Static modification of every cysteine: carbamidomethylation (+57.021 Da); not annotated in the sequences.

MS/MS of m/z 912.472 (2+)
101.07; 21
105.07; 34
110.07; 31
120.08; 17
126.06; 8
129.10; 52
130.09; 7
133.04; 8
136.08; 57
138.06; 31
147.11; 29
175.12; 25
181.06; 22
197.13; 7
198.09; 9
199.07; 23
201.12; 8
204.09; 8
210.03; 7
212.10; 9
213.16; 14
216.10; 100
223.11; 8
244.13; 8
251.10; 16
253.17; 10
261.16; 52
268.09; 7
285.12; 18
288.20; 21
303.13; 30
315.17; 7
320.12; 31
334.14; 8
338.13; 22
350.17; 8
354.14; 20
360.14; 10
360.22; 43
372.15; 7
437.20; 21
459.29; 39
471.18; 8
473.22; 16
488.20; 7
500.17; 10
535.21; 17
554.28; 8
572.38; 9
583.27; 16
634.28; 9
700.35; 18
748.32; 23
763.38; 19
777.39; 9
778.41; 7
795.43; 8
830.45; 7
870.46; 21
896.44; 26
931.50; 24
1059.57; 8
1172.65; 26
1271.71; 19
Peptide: SQSSYVLQTEELVVNK, probability 0.99
Molecular formula: C79H130N20O29; Explained intensity: 63%; Bonds covered: 12 of 15; Protein: Semenogelin-2 (SEMG2, Q02383); Protein positions: 190-205; Neutral mass: 1822.929 Da; Residues whose order the peaks leave open: S1-Q2, S4-Y5
Marked peaks:
Q immonium	101.07
y1-H2O	129.10
y1-NH3	130.09
Y immonium	136.08
y1	147.11
b2-H2O	198.09
b2-NH3	199.07
internal VL	213.16
b2	216.10
internal SY-CO	223.11
y2-NH3	244.13
internal SY	251.10
y2	261.16
b3-H2O	285.12
b3	303.13
internal SSY-H2O	320.12
internal SSY	338.13
internal SYV	350.17
internal TEE	360.14
y3	360.22
b4-H2O	372.15
internal SSYV	437.20
y4	459.29
internal TEEL	473.22
internal QTEE	488.20
b5-H2O	535.21
y5	572.38
b6-H2O	634.28
y7	830.45
y8	931.50
y9	1059.57
y10	1172.65
y11	1271.71

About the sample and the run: The sample comes from Homo sapiens. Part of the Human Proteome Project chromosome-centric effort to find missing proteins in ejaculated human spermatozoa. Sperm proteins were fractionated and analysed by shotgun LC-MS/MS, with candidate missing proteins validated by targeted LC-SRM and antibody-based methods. Sample details: material: ejaculated spermatozoa. Fragmentation by HCD.